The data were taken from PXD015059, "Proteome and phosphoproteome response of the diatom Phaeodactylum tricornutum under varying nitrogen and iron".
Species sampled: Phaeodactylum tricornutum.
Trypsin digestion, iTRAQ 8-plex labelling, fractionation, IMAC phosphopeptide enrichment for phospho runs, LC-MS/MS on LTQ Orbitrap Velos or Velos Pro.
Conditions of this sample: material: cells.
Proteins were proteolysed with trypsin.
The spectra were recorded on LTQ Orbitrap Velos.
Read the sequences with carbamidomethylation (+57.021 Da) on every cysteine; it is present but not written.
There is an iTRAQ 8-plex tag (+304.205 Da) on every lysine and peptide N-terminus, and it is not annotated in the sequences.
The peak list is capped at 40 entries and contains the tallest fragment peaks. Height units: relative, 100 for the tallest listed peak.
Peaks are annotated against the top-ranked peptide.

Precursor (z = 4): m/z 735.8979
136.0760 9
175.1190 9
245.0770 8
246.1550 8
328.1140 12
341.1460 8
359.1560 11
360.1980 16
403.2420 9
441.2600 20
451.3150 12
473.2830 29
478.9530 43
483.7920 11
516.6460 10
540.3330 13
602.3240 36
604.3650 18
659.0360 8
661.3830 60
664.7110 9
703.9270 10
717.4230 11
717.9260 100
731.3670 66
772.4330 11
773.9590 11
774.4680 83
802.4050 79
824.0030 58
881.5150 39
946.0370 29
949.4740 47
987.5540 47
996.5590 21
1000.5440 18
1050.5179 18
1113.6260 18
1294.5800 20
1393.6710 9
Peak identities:
175.1190 y1
246.1550 y2
360.1980 y3
473.2830 y4
602.3240 y5
731.3670 y6
802.4050 y7
949.4740 y8
1050.5179 y9
1294.5800 y11
1393.6710 y12
483.7920 b3²⁺
540.3330 b4²⁺
604.3650 b5²⁺
661.3830 b6²⁺
717.9260 b7²⁺
774.4680 b8²⁺
824.0030 b9²⁺
881.5150 b10²⁺
946.0370 b11²⁺
996.5590 b12²⁺
987.5540 b12-H2O²⁺
245.0770 int. DE
Best candidate: NKDLQNLLVDETFAEEINAR
Assignment confidence: 0.99
Other candidates: none
PTMs: only the fixed ones; Molecular formula: C114[13C]14H210N34[15N]2O42; Calculated monoisotopic mass: 2939.5814 Da; Error: -6.4 ppm; Intensity explained: 78%; From protein: 6-phosphogluconate dehydrogenase, decarboxylating (PTTT1_LOCUS53781, A0A8J9TGI3); Position in protein: 179-198; Measured neutral mass: 2939.562 Da; Residues the ladder does not order: N1-D3